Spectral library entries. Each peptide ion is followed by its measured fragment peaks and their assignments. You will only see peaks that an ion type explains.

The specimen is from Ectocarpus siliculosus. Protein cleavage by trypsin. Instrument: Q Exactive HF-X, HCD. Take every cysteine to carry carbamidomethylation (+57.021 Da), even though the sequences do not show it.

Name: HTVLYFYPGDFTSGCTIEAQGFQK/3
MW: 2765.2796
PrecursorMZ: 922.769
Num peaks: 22
239.113 21 b2
258.144 23 y2-NH3
270.108 55 int PGD
318.144 54 int YPG
451.268 19 b4
479.261 52 y4
607.320 19 y5
614.332 29 b5
678.357 52 y6
743.383 18 b6-H2O
761.397 62 b6
807.398 73 y7
896.464 24 a7
906.453 36 b7-H2O
920.478 43 y8
924.459 100 b7
1181.563 21 y10
1193.559 34 b10
1238.583 34 y11
1325.616 39 y12
1340.635 17 b11
1426.665 23 y13
Conf.: 99%

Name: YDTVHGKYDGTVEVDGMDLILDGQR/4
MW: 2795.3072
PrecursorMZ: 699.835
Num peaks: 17
360.199 47 y3
419.122 6 int DGMD
475.226 45 y4
588.310 100 y5
616.271 5 b5
668.805 5 b12++
733.330 15 b13++
782.863 8 b14++
814.485 7 y7
840.381 15 b15++
860.389 5 b16-NH3++
868.895 16 b16++
929.502 8 y8
934.427 13 b17++
982.929 6 b18-H2O++
991.926 46 b18++
1079.477 6 b9
Conf.: 99%